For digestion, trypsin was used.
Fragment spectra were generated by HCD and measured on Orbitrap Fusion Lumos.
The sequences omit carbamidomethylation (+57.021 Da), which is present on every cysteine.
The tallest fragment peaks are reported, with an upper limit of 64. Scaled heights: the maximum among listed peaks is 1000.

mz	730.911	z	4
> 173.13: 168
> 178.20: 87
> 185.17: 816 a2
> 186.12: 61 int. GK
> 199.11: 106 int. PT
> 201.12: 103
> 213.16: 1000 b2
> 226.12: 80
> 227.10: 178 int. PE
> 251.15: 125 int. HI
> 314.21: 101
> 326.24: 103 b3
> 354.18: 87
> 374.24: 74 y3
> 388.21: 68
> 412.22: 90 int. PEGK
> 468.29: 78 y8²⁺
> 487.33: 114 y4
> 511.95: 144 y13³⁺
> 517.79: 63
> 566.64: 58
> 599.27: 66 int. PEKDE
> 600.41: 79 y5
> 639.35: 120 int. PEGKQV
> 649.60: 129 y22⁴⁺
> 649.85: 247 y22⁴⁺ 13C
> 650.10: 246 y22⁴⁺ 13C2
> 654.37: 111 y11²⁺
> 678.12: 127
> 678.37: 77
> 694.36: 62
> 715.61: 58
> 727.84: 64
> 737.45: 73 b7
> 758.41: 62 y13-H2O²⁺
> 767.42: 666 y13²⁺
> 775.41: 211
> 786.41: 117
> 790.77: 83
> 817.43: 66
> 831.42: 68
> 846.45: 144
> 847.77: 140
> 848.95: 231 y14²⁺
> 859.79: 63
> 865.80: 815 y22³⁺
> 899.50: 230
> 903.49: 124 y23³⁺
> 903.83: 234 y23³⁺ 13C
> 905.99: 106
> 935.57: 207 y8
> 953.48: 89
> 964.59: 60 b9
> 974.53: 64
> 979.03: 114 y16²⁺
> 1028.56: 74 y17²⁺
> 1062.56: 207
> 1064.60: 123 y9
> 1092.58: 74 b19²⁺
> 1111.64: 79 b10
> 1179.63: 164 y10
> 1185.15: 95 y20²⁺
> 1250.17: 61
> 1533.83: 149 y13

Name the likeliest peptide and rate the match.
  LVIPEGKQVFLYPEKDEPTHILNIK | 0.99